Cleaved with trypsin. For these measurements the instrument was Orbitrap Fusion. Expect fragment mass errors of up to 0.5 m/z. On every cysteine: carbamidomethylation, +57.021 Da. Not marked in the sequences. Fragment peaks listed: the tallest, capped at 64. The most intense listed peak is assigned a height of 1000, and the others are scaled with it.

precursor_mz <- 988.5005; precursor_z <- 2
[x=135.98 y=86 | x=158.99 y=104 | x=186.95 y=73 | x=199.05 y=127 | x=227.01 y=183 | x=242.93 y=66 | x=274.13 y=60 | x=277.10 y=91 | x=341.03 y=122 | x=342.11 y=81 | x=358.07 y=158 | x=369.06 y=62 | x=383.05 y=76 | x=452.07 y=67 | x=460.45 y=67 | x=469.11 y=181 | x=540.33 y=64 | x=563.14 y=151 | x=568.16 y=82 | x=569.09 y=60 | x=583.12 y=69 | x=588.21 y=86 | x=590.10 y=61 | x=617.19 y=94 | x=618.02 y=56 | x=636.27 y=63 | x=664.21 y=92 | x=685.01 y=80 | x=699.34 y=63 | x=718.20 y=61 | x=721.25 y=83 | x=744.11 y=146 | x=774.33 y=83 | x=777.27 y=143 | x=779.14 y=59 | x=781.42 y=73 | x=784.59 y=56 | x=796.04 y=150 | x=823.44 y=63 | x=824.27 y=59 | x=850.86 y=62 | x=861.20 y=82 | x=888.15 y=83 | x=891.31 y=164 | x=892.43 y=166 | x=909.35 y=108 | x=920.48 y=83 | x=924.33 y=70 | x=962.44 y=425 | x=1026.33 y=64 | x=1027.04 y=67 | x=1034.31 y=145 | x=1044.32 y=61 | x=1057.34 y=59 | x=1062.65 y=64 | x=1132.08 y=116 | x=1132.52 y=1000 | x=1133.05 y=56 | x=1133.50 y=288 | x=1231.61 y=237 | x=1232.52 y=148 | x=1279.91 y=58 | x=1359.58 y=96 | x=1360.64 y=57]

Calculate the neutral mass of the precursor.
Multiplying (m/z − 1.00728) by 2 gives a neutral mass of 1974.986 Da.

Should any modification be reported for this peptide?
None to report.

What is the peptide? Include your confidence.
FEPENQVGLANLTGTVMR - firm

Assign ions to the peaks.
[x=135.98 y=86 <?> | x=158.99 y=104 <?> | x=186.95 y=73 <?> | x=199.05 y=127 <?> | x=227.01 y=183 <?> | x=242.93 y=66 <?> | x=274.13 y=60 <?> | x=277.10 y=91 <b2> | x=341.03 y=122 <?> | x=342.11 y=81 <?> | x=358.07 y=158 <?> | x=369.06 y=62 <?> | x=383.05 y=76 <?> | x=452.07 y=67 <?> | x=460.45 y=67 <?> | x=469.11 y=181 <?> | x=540.33 y=64 <?> | x=563.14 y=151 <y5> | x=568.16 y=82 <?> | x=569.09 y=60 <?> | x=583.12 y=69 <?> | x=588.21 y=86 <?> | x=590.10 y=61 <?> | x=617.19 y=94 <b5> | x=618.02 y=56 <?> | x=636.27 y=63 <?> | x=664.21 y=92 <y6> | x=685.01 y=80 <?> | x=699.34 y=63 <?> | x=718.20 y=61 <?> | x=721.25 y=83 <?> | x=744.11 y=146 <?> | x=774.33 y=83 <?> | x=777.27 y=143 <y7> | x=779.14 y=59 <?> | x=781.42 y=73 <?> | x=784.59 y=56 <?> | x=796.04 y=150 <?> | x=823.44 y=63 <?> | x=824.27 y=59 <?> | x=850.86 y=62 <?> | x=861.20 y=82 <?> | x=888.15 y=83 <?> | x=891.31 y=164 <y8> | x=892.43 y=166 <?> | x=909.35 y=108 <?> | x=920.48 y=83 <?> | x=924.33 y=70 <?> | x=962.44 y=425 <y9> | x=1026.33 y=64 <?> | x=1027.04 y=67 <?> | x=1034.31 y=145 <?> | x=1044.32 y=61 <?> | x=1057.34 y=59 <?> | x=1062.65 y=64 <?> | x=1132.08 y=116 <?> | x=1132.52 y=1000 <y11> | x=1133.05 y=56 <?> | x=1133.50 y=288 <?> | x=1231.61 y=237 <y12> | x=1232.52 y=148 <y12 iso1> | x=1279.91 y=58 <?> | x=1359.58 y=96 <y13> | x=1360.64 y=57 <y13 iso1>]

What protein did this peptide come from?
Peptidase M16-like (Tery_2774, Q110W7), residues 92 to 109.

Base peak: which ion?
m/z 1132.52 is assigned as y11, that is, the last 11 residues (GLANLTGTVMR), charge 1+.